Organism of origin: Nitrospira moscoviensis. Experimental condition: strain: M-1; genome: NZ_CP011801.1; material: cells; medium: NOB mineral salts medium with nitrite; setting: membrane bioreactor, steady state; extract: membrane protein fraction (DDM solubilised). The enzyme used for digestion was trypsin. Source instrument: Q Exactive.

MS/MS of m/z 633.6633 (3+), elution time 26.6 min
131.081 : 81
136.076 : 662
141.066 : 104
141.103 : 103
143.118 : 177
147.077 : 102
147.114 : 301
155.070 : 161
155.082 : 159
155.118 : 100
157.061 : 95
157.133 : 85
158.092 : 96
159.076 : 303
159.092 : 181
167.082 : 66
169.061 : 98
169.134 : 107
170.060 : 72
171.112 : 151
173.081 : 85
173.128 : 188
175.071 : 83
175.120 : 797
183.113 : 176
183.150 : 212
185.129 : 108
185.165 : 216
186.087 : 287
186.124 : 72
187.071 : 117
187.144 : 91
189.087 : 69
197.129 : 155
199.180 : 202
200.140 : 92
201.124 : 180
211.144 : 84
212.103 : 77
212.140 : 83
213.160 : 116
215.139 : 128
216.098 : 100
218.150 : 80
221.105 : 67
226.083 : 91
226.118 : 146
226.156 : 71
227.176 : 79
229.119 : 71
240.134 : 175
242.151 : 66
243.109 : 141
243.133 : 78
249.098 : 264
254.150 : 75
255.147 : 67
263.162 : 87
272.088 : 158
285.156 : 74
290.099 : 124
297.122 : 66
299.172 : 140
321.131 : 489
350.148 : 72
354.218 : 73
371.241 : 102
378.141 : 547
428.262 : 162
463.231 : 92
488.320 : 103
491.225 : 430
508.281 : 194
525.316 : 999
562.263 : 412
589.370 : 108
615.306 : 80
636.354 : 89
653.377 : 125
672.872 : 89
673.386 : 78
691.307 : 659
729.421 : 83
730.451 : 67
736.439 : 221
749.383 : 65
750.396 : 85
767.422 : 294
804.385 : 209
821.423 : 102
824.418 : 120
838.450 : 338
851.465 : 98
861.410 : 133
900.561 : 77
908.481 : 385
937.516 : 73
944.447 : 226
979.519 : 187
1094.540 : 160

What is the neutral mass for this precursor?
Result 1897.968 Da; calc: (m/z − 1.00728) × 3.

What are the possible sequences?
{"(-17.03)-QHELAELGTVANQPGPVR": 0.99}

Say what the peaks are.
- 175.120: y(1)
- 371.241: y(3)
- 186.124: y(3)++
- 428.262: y(4)
- 525.316: y(5)
- 263.162: y(5)++
- 653.377: y(6)
- 767.422: y(7)
- 838.450: y(8)
- 937.516: y(9)
- 249.098: b(2)
- 378.141: b(3)
- 491.225: b(4)
- 562.263: b(5)
- 691.307: b(6)
- 804.385: b(7)
- 861.410: b(8)
- 158.092: y(1)-NH3
- 354.218: y(3)-NH3
- 750.396: y(7)-NH3
- 821.423: y(8)-NH3
- 944.447: b(9)-H2O
- 221.105: a(2)
- 350.148: a(3)
- 463.231: a(4)
- 131.081: int. GT-CO
- 141.066: int. GT-H2O
- 143.118: int. LG-CO
- 155.082: int. PG
- 157.133: int. LA-CO
- 159.076: int. GT
- 169.134: int. PV-CO
- 171.112: int. LG
- 173.128: int. TV-CO
- 183.113: int. TV-H2O
- 185.129: int. LA
- 186.087: int. AN
- 197.129: int. PV
- 201.124: int. TV
- 215.139: int. EL-CO
- 226.118: int. QP
- 243.109: int. NQ
- 243.133: int. EL
- 254.150: int. GPV
- 285.156: int. VAN

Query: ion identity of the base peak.
m/z 525.316 = y(5); the last 5 residues (PGPVR), charge 1+.

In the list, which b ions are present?
b2, b3, b4, b5, b6, b7 and b8.